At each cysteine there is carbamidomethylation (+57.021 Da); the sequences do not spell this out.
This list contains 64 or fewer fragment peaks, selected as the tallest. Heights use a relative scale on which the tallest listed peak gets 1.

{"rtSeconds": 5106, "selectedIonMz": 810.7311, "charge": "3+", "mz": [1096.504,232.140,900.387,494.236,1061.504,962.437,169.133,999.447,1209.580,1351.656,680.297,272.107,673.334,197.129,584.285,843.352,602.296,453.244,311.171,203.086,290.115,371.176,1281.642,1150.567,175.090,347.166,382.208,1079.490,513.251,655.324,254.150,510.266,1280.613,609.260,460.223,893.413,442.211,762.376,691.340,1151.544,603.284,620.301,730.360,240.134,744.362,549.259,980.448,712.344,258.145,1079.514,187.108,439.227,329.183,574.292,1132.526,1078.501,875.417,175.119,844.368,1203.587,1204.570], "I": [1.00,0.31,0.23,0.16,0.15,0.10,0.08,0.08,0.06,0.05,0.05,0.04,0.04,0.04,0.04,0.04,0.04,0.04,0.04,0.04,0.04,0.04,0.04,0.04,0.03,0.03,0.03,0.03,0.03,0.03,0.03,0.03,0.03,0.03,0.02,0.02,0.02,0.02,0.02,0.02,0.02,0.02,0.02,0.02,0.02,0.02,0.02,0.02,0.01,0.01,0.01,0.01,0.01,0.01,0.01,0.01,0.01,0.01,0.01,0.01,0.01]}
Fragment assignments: {"y1 +R": 175.119, "y2 +G": 232.140, "y3 +N(deam)": 347.166, "y4 +F": 494.236, "y5 +D": 609.260, "y6 +A": 680.297, "y7 +Y": 843.352, "y8 +G": 900.387, "y9 +V": 999.447, "y10 +P": 1096.504, "y11 +L": 1209.580, "y12 +A": 1280.613, "y13 +A": 1351.656, "b2 +MA": 203.086, "b3 +S": 290.115, "b5 +VA": 460.223, "b7 +AA": 602.296, "b8 +A": 673.334, "b9 +G": 730.360, "b10 +Y": 893.413, "b11 +S": 980.448, "b12 +V": 1079.514, "b13 +A": 1150.567, "y10-H2O": 1078.501, "y10-NH3": 1079.490, "b3-H2O": 272.107, "b4-H2O": 371.176, "b5-H2O": 442.211, "b6-H2O": 513.251, "b7-H2O": 584.285, "b8-H2O": 655.324, "b9-H2O": 712.344, "b10-H2O": 875.417, "b11-H2O": 962.437, "b12-H2O": 1061.504, "b13-H2O": 1132.526, "b14-H2O": 1203.587, "a2": 175.090, "internal PV-CO": 169.133, "internal SV": 187.108, "internal PV": 197.129, "internal ASV-H2O": 240.134, "internal PVG": 254.150, "internal ASV": 258.145, "internal ASVA": 329.183}
Peptide: MASVAAAAGYSVAALPVGYADFN(deam)GR
Confidence in the match: near certain, 99%
Elemental formula: C108H164N28O34S
Calculated monoisotopic mass: 2429.1685 Da
Share of listed intensity explained: 90%
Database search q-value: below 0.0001
Organism: Sordaria macrospora

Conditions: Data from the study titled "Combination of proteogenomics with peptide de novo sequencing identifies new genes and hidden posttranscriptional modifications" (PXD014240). Source organism: Sordaria macrospora. The proteins underwent trypsin digestion.